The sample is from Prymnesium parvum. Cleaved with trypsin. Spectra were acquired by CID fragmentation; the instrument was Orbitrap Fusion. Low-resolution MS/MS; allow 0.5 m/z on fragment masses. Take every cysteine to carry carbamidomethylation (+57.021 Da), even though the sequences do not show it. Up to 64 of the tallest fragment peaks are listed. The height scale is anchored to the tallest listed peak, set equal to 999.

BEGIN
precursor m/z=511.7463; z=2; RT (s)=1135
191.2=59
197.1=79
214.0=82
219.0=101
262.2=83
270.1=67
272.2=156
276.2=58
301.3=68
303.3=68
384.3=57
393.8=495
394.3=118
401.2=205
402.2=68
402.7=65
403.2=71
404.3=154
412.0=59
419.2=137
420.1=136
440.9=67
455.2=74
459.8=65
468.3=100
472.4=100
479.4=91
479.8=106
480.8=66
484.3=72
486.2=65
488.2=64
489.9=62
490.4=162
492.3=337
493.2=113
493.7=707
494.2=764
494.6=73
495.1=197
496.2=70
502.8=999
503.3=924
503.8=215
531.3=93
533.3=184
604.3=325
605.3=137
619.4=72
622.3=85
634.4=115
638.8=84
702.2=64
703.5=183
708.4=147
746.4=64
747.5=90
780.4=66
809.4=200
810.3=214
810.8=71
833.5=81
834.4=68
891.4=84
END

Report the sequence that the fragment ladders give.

The precursor appears at m/z 511.7463 with charge 2+; its neutral mass is 1021.478 Da.

Beginning at water plus a proton (19.018), read the y ions from the C-terminus:
y2 303.3: +284.3 = a gap that may be F + H, or H + M(+15.99), or K/Q + R (this step gives no order)
y3 404.3: +101.0 = T
y4 533.3: +129.0 = E
y5 604.3: +71.0 = A
y6 703.5: +99.2 = V
y8 891.4: +187.9 = a gap that may be G + M, or S + T (this step gives no order)
How far from the last y ion to MH+? 131.1 = M

The b series is read from the N-terminus and starts from a proton (1.007):
b2 219.0: +218.0 = a gap that may be A + F, or A + M(+15.99), or M + S (this step gives no order)
b4 419.2: +200.2 = a gap that may be A + E, or L/I + S, or T + V (this step gives no order)
b5 490.4: +71.2 = A
b6 619.4: +129.0 = E
From the last b ion to the whole peptide (MH+, less water): 385.1 = residues not identified by this step

Joining the ladders at b 219.0 and y 891.4: 86.9 = S
Joining the ladders at b 219.0 and y 703.5: 101.0 = T

Partial sequence: MSTVAET(284.3 Da).

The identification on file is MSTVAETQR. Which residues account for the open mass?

The gap of 284.3 is QR, calculated 284.160.
Total: 1021.486 Da calculated, 1021.478 Da from the precursor.

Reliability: 99%
Fragment assignments:
- a2, 191.2
- b2, 219.0
- y2, 303.3
- y7-H2O++, 393.8
- b4-H2O, 401.2
- b4-H2O 13C, 402.2
- y3, 404.3
- b4, 419.2
- b5-H2O, 472.4
- b5, 490.4
- parent-H2O++, 502.8
- y4, 533.3
- y5, 604.3
- y5 13C, 605.3
- b6, 619.4
- y6, 703.5
- y8, 891.4